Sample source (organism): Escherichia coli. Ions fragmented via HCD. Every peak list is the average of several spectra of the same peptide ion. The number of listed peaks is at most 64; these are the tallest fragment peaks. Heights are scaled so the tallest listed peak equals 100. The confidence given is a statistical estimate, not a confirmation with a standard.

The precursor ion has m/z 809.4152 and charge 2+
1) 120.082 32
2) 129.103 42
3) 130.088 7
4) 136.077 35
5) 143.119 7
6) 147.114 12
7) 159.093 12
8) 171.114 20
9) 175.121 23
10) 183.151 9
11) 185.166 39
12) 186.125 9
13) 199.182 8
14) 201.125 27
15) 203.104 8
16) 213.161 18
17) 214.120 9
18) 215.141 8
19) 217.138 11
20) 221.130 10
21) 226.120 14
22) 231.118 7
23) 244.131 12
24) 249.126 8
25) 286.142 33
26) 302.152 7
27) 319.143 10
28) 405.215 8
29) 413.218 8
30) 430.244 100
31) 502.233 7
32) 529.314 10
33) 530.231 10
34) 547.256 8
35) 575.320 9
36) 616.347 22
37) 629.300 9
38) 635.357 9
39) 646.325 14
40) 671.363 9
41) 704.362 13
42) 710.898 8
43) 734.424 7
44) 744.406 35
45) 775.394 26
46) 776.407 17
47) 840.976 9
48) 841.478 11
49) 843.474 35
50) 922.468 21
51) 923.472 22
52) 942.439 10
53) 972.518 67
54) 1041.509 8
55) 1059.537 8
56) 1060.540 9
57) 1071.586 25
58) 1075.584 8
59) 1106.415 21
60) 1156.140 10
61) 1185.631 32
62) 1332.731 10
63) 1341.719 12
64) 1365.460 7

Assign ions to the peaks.
175.121 = y1; 430.244 = y4; 529.314 = y5; 616.347 = y6; 744.406 = y7; 843.474 = y8; 972.518 = y9; 1071.586 = y10; 1185.631 = y11; 286.142 = b3; 547.256 = b5; 646.325 = b6; 413.218 = y4-17; 530.231 = b5-17; 629.300 = b6-17; 201.125 = a2; 143.119 = int LG-28; 171.114 = int LG; 186.125 = int NV-28; 214.120 = int NV; 319.143 = int GFN; 120.082 = imm. F

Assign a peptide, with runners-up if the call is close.
#1 DLGFNVEVQSVPGTR (99%)

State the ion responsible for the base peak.
At m/z 430.244 the ion is y4, which denotes the last 4 residues (PGTR), charge 1+.